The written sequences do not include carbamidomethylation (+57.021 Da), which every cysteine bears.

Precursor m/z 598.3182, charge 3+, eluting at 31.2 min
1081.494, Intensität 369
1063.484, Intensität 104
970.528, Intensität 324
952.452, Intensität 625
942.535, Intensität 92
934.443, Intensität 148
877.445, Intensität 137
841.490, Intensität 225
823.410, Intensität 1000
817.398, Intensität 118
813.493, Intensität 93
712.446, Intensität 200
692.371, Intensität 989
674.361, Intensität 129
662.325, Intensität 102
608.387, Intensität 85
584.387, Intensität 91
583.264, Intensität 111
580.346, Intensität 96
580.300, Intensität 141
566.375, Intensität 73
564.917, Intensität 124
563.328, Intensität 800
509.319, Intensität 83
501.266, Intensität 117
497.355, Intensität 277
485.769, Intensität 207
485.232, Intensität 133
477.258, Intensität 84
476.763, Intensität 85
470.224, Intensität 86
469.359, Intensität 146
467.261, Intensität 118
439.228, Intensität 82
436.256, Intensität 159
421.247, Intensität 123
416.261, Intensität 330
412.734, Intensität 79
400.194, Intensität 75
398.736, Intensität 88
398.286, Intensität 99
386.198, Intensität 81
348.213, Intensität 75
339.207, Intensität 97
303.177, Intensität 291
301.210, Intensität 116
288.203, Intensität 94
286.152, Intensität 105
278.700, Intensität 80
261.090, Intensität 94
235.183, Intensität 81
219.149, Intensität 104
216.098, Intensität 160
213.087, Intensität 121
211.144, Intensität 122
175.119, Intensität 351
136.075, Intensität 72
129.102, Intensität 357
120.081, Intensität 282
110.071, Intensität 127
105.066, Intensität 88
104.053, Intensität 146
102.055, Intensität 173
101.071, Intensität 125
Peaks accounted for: 101.071 -> imm(Q), 102.055 -> imm(E), 104.053 -> imm(M), 120.081 -> imm(F), 175.119 -> y1, 216.098 -> internal-SQ, 261.090 -> internal-EM, 286.152 -> y2-NH3, 303.177 -> y2, 348.213 -> b6-NH3++, 398.286 -> b3, 412.734 -> b7-NH3++, 416.261 -> y3, 421.247 -> b7++, 469.359 -> a4, 476.763 -> b8-H2O++, 477.258 -> b8-NH3++, 485.769 -> b8++, 497.355 -> b4, 563.328 -> y4, 566.375 -> b5-H2O, 584.387 -> b5, 674.361 -> y5-H2O, 692.371 -> y5, 712.446 -> b6, 813.493 -> a7, 823.410 -> y6, 841.490 -> b7, 934.443 -> y7-H2O, 942.535 -> a8, 952.452 -> y7, 970.528 -> b8, 1063.484 -> y8-H2O, 1081.494 -> y8
Proposed peptides:
#1 RKLVSQEEMEFIQR	secure, 99%
Mods: none | Elemental formula: C77H129N23O24S | Calculated mass: 1791.9302 Da | Error: +1.5 ppm | Share of listed intensity explained: 71% | Bond coverage: 11 of 13 | Precursor neutral mass: 1791.933 Da | Residues the ladder does not order: R1-L3

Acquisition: The analysed material came from Homo sapiens. Sample details: material: right atrium biopsy; clinical group: mitral valve regurgitation; fraction: 9. Proteolytic enzyme: trypsin. Fragmentation: HCD; instrument: Q Exactive.